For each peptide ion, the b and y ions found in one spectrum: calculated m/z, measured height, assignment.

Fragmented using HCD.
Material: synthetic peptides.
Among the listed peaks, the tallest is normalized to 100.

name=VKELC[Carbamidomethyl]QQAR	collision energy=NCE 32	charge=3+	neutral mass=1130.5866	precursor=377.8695
peak_mz|RA|Annotation
175.119|76.3|y1
228.171|27.4|b2
246.156|92.7|y2
315.668|3.9|b5^2+
331.656|7.7|y5^2+
357.213|22.2|b3
374.215|100.0|y3
388.198|2.9|y6^2+
470.297|14.2|b4
502.273|71.3|y4
516.766|23.6|y8^2+
630.328|5.5|b5
662.304|32.2|y5
775.388|37.8|y6
904.431|31.4|y7

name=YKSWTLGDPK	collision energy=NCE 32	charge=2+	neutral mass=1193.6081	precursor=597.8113
peak_mz|RA|Annotation
147.113|12.9|y1
244.166|100.0|y2
292.166|15.8|b2
359.193|1.5|y3
379.198|5.2|b3
416.214|4.0|y4
452.232|0.3|y8^2+
516.280|3.6|y9^2+
529.298|3.5|y5
565.277|2.3|b4
630.346|7.4|y6
666.325|1.3|b5
779.409|2.3|b6
816.425|7.2|y7
836.430|0.6|b7
903.457|32.5|y8
951.457|21.2|b8
1031.552|1.4|y9

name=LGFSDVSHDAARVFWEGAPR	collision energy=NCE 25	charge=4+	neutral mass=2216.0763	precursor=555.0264
peak_mz|RA|Annotation
171.113|9.6|b2
272.172|0.4|y2
318.181|1.1|b3
400.230|1.8|y4
405.213|0.4|b4
422.203|0.4|b8^2+
479.717|0.3|b9^2+
504.588|1.6|y13^3+
520.240|0.6|b5
529.273|0.8|y5
533.599|1.7|y14^3+
566.622|3.1|y15^3+
594.817|0.8|y10^2+
604.964|5.6|y16^3+
606.625|0.4|b16^3+
630.336|2.0|y11^2+
633.975|30.0|y17^3+
682.998|49.1|y18^3+
687.849|3.0|y12^2+
702.005|100.0|y19^3+
715.352|0.7|y6
756.379|2.2|y13^2+
799.895|4.6|y14^2+
849.429|0.7|y15^2+
906.942|1.4|y16^2+
950.458|1.7|y17^2+

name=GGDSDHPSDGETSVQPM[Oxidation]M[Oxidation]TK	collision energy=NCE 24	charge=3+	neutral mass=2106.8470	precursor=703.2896
peak_mz|RA|Annotation
147.113|2.0|y1
248.160|1.4|y2
320.146|16.5|y5^2+
384.175|6.2|y6^2+
395.196|2.0|y3
433.709|8.1|y7^2+
477.225|2.9|y8^2+
527.689|3.6|b11^2+
527.749|3.9|y9^2+
542.231|1.9|y4
569.195|10.7|b6
578.213|11.9|b12^2+
621.729|14.0|b13^2+
639.284|100.0|y5
671.263|7.0|b14^2+
735.292|13.5|b15^2+
767.343|32.0|y6
866.411|11.7|y7
868.307|2.0|b9
953.443|7.3|y8
1054.371|12.8|b11
1155.418|8.1|b12
1242.451|10.8|b13
1341.519|7.2|b14
1469.578|3.4|b15

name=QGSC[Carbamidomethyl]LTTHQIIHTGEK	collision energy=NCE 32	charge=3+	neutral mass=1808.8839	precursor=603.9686
peak_mz|RA|Annotation
147.113|100.0|y1
333.177|38.1|y3
434.225|35.4|y4
531.788|83.6|y9^2+
571.283|95.6|y5
582.312|22.9|y10^2+
632.836|89.5|y11^2+
684.367|58.4|y6
689.378|75.9|y12^2+
769.393|25.4|y13^2+
797.452|30.5|y7
812.909|26.7|y14^2+
841.420|81.4|y15^2+
925.510|27.4|y8

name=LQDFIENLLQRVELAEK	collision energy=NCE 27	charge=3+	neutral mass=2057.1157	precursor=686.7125
peak_mz|RA|Annotation
147.113|2.2|y1
242.150|26.4|b2
276.155|2.2|y2
347.193|2.0|y3
357.177|9.5|b3
422.748|0.5|y7^2+
460.277|2.1|y4
486.777|0.9|y8^2+
504.245|2.8|b4
543.319|1.8|y9^2+
589.319|1.4|y5
599.861|1.0|y10^2+
617.329|0.8|b5
656.883|6.6|y11^2+
685.875|0.2|b11^2+
688.388|0.4|y6
721.404|18.4|y12^2+
746.372|0.1|b6
777.946|16.9|y13^2+
799.930|0.4|b13^2+
844.489|0.5|y7
851.480|19.4|y14^2+
891.991|0.3|b15^2+
908.994|100.0|y15^2+
972.547|0.5|y8
973.023|9.0|y16^2+
1085.631|0.5|y9
1198.715|0.2|y10
1312.758|0.4|y11
1441.801|0.3|y12
1469.811|0.2|b12

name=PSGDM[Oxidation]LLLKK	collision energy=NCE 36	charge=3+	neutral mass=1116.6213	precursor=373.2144
peak_mz|RA|Annotation
147.113|37.6|y1
185.092|12.6|b2
242.114|9.2|b3
251.192|1.6|y4^2+
275.208|46.3|y2
357.140|100.0|b4
388.292|29.3|y3
467.276|1.7|y8^2+
501.376|22.4|y4
504.176|20.9|b5
614.460|8.0|y5
617.260|3.7|b6
761.495|0.7|y6

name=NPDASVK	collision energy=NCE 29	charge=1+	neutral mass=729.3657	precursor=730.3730
peak_mz|RA|Annotation
212.103|25.9|b2
333.213|27.9|y3
398.167|100.0|b4
404.250|54.4|y4
485.199|48.3|b5
519.277|82.2|y5
584.267|27.8|b6
616.330|53.8|y6

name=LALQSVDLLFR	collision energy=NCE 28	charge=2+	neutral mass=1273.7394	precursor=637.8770
peak_mz|RA|Annotation
175.119|6.4|y1
185.128|43.8|b2
298.213|16.8|b3
322.187|12.4|y2
426.271|9.7|b4
435.271|9.4|y3
489.274|13.8|y8^2+
513.303|4.5|b5
545.816|22.2|y9^2+
548.355|8.5|y4
581.335|3.3|y10^2+
612.372|1.6|b6
663.382|30.0|y5
727.398|1.6|b7
762.451|23.1|y6
840.483|1.5|b8
849.483|100.0|y7
977.541|44.3|y8
1090.625|15.7|y9
1161.663|7.2|y10

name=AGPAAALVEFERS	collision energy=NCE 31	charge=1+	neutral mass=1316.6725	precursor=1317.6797
peak_mz|RA|Annotation
226.119|14.3|b3
262.151|85.4|y2
297.156|15.0|b4
368.193|36.7|b5
391.194|17.0|y3
439.230|100.0|b6
538.262|98.3|y4
552.314|98.6|b7
651.382|57.7|b8
667.305|12.6|y5
780.425|39.5|b9
879.457|16.0|y7
927.493|25.7|b10
1056.536|16.9|b11
1189.621|16.9|y11
1212.637|87.1|b12

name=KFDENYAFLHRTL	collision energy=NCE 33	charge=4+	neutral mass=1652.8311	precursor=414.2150
peak_mz|RA|Annotation
132.102|34.6|y1
263.658|52.0|y4^2+
276.171|12.8|b2
320.200|36.1|y5^2+
340.859|1.8|y8^3+
389.251|25.1|y3
391.198|35.8|b3
393.735|57.1|y6^2+
429.253|40.4|y7^2+
510.785|9.0|y8^2+
520.240|11.8|b4
526.310|100.0|y4
634.283|4.8|b5
639.394|41.4|y5
786.462|15.3|y6
857.499|4.7|y7

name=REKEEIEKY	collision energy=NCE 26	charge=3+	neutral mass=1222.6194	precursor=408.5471
peak_mz|RA|Annotation
182.081|100.0|y1
272.148|21.0|b4^2+
286.151|14.6|b2
310.176|22.1|y2
336.669|16.0|b5^2+
393.211|52.1|b6^2+
414.246|24.7|b3
439.219|28.4|y3
521.780|77.7|b8^2+
552.303|22.0|y4
672.331|18.0|b5
914.458|37.9|b7